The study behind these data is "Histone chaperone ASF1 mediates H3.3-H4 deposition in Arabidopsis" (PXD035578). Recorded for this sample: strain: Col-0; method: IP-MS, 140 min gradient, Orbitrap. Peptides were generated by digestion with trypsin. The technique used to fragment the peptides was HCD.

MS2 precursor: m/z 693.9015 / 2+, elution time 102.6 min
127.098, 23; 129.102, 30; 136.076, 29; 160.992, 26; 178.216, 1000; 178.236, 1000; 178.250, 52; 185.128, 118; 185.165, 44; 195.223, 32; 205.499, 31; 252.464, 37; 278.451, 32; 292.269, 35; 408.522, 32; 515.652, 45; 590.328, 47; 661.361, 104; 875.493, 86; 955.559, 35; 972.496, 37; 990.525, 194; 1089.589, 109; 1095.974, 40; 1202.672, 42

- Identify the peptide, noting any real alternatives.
  IALVDTLASQIRS
How sure: 0.99

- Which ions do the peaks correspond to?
  y9 990.525
b2 185.128
y10 1089.589
y6 661.361
y8 875.493
y5 590.328
y11 1202.672

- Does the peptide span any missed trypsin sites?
  n = 1; after R12.

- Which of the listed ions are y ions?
  y5, y6, y8, y9, y10 and y11.